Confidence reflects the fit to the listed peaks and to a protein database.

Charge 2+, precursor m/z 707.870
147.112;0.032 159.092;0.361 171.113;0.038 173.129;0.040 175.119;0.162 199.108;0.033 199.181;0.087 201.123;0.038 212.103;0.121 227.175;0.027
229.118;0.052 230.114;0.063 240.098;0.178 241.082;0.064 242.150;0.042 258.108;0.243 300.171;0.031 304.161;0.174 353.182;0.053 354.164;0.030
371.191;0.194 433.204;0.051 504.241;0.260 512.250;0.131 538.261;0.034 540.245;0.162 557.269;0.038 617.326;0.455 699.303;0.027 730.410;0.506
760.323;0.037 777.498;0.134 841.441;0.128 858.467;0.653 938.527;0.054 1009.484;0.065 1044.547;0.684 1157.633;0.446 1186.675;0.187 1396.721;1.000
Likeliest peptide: QELWQLLAEER (confidence 99%)
Modifications: none | Elemental formula: C63H99N17O20 | Calculated mass: 1413.7252 Da | Share of listed intensity explained: 72% | Bond coverage: 9 of 10 | Protein: tRNA-splicing endonuclease subunit Sen54 (Tsen54, Q8C2A2) | Species: Mus musculus | Stretches of unproven order: Q1-E2
Explained peaks: 159.09 immonium W; 175.12 y1+; 199.18 internal-LL-CO; 227.18 internal-LL; 230.11 a2+; 240.10 b2-H2O+; 241.08 b2-NH3+; 242.15 internal-QL; 258.11 b2+; 300.17 internal-LW; 304.16 y2+; 353.18 b3-H2O+; 354.16 b3-NH3+; 371.19 b3+; 433.20 y3+; 504.24 y4+; 540.25 b4-NH3+; 557.27 b4+; 617.33 y5+; 730.41 y6+; 841.44 y7-NH3+; 858.47 y7+; 1044.55 y8+; 1157.63 y9+

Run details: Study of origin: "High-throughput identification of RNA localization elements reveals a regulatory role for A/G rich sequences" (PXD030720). In terms of species, the sample is from Mus musculus. Conditions of this sample: material: RNA pull-down eluate from differentiated neuronal cell lysate; extract: desthiobiotinylated RNA affinity purification. Proteins were cut into peptides with trypsin. Instrument = Q Exactive HF. These are deconvoluted peaks, so an ion of higher charge, the precursor included, can appear at its 1+ m/z.